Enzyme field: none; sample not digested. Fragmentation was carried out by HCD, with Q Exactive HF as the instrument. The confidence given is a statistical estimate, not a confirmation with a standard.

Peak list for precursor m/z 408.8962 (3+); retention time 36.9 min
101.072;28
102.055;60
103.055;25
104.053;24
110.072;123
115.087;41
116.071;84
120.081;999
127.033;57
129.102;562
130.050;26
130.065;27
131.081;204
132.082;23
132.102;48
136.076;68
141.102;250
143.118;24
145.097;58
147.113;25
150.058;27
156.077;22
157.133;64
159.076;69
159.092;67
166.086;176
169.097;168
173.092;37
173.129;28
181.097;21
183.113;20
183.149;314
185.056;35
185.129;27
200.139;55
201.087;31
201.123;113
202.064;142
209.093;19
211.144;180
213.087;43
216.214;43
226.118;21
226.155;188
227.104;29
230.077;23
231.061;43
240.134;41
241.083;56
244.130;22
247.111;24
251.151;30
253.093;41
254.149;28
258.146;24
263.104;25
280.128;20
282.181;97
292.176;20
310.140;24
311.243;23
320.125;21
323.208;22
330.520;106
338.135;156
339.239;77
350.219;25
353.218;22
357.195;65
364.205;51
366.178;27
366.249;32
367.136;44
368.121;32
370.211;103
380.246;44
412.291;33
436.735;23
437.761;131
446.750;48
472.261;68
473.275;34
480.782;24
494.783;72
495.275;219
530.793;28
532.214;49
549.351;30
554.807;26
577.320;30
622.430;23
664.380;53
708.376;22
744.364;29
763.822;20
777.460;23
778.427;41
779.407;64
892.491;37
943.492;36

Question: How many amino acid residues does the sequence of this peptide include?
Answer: The peptide is 11 residues long.

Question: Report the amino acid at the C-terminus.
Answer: F, phenylalanine.

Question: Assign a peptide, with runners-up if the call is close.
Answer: APLAKVIHDNF (secure)

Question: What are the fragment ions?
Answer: 110.072 is imm H; 120.081 is imm F; 141.102 is a2; 166.086 is y1; 169.097 is b2; 263.104 is y2-NH3; 280.128 is y2; 282.181 is b3; 350.219 is internal VIH; 353.218 is b4; 366.178 is internal IHD; 367.136 is internal HDN; 412.291 is internal LAKV; 436.735 is y7^2+; 473.275 is b9^2+; 532.214 is y4; 577.320 is y10^2+; 622.430 is internal PLAKVI; 744.364 is y6; 943.492 is y8